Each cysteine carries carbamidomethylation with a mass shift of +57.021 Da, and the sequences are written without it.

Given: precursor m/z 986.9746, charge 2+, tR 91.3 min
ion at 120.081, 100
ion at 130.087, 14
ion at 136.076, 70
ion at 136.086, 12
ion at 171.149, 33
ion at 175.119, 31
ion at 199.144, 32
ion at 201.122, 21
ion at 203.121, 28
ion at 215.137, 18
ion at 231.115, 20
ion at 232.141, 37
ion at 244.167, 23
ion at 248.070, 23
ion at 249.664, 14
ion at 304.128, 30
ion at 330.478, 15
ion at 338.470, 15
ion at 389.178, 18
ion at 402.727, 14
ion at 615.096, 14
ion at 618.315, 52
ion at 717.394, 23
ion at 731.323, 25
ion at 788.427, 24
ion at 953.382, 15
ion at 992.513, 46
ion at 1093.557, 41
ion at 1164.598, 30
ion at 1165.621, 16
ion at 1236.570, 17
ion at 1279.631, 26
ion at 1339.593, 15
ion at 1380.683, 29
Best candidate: VVSCFTDATGFAVGSIEGR
Match confidence: 0.99
Not ruled out: none found
Theoretical neutral mass: 1971.9360 Da; Bonds covered: 11 of 18; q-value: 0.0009; From protein: WD40 repeat protein poxJ (GLE2, A0A9P8STX4); Species: Aspergillus fumigatus; Neutral mass: 1971.935 Da
Peak labels:
120.081: imm F
618.315: y_6
992.513: y_10
1093.557: y_11
232.141: y_2
171.149: a_2
199.144: b_2
175.119: y_1
1164.598: y_12
1380.683: y_14
1279.631: y_13
788.427: y_8
717.394: y_7
248.070: internal SC
201.122: internal SI

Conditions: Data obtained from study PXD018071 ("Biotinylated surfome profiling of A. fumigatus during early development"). Sample origin: Aspergillus fumigatus CEA10. The peptides result from digestion with trypsin. Instrument used: Q Exactive HF.